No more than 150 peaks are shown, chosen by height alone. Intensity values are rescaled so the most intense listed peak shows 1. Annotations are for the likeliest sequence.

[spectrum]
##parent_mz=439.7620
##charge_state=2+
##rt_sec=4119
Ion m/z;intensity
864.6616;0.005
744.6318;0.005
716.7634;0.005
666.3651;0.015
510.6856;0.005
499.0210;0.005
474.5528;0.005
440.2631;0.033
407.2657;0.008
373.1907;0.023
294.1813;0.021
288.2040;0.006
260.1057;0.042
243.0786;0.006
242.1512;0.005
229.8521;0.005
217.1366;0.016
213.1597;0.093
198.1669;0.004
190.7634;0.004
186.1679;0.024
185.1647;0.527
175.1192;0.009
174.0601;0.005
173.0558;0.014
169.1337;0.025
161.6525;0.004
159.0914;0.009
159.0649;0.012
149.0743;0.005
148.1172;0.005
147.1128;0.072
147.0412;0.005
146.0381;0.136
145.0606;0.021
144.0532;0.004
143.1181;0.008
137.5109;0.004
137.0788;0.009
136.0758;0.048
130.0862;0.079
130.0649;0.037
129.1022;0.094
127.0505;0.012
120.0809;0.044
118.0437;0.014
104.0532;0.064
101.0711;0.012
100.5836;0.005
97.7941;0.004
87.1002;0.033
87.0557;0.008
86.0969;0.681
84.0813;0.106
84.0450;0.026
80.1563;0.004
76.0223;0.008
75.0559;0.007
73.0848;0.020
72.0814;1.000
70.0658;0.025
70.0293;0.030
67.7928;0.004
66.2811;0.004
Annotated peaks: imm. V (72.0814), imm. V M+1 (73.0848), imm. Q-NH3 (84.0450), imm. K-NH3 (84.0813), imm. L/I (86.0969), imm. L/I M+1 (87.1002), imm. Q (101.0711), imm. M (104.0532), imm. F (120.0809), y1-H2O (129.1022), y1-NH3 (130.0862), y1 (147.1128), y1 M+1 (148.1172), a2 (185.1647), a2 M+1 (186.1679), b2 (213.1597), internal QL (242.1512), internal MQ (260.1057), y2 (294.1813), internal LMQ (373.1907), y3 (407.2657), y5 (666.3651)
Proposed peptide: VLMQLFK, 80%
Neutral mass: 877.509 Da

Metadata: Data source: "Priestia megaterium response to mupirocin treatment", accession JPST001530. Sample organism: Priestia megaterium NBRC 15308 = ATCC 14581. Sample details: strain: NBRC 15308 (ATCC 14581). Digestion enzyme: trypsin. The measurements were made on Q Exactive.